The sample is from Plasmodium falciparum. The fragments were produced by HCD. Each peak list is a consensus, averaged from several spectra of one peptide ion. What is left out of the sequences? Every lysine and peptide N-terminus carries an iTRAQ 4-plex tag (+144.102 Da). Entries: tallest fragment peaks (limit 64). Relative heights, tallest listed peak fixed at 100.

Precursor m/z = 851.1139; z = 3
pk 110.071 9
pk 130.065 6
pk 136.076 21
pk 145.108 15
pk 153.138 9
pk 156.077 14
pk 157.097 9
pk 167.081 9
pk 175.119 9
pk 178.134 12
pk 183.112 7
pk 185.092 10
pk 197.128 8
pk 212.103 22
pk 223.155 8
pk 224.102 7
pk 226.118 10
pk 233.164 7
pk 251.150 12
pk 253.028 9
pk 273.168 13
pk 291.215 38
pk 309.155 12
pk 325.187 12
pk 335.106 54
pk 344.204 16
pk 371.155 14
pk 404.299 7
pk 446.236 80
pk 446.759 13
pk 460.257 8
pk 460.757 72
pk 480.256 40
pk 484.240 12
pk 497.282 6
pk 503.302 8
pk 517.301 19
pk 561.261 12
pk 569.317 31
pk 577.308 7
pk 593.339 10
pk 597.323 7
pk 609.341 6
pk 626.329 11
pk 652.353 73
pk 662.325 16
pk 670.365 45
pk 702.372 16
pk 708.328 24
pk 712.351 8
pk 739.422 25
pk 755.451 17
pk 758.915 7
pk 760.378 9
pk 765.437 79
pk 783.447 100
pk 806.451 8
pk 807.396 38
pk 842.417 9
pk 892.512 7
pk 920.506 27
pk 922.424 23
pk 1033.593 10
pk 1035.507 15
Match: QAPQTIHLPSGEILDVFDAAER, probability 99%
PTMs: only the fixed ones
Theoretical neutral mass: 2550.3200 Da
Share of listed intensity explained: 71%
Bonds covered: 16 of 21
Fragment assignments: {"110.07": "H immonium", "145.11": "intact tag", "157.10": "int PS-CO", "167.08": "int PS-H2O", "175.12": "y1", "185.09": "int PS", "223.16": "int IH-CO", "226.12": "int PQ", "251.15": "int IH", "273.17": "b1", "344.20": "b2", "371.16": "int PSGE", "446.24": "y4", "460.76": "b7^2", "480.26": "int QTIH", "484.24": "int PSGEI", "517.30": "b8^2", "561.26": "y5", "569.32": "b4", "577.31": "int PQTIH", "597.32": "int PSGEIL", "609.34": "b10^2", "652.35": "b5-H2O", "670.37": "b5", "702.37": "b12^2", "708.33": "y6", "755.45": "a6", "758.92": "b13^2", "765.44": "b6-H2O", "783.45": "b6", "806.45": "b14-H2O^2", "807.40": "y7", "892.51": "a7", "920.51": "b7", "922.42": "y8", "1033.59": "b8", "1035.51": "y9"}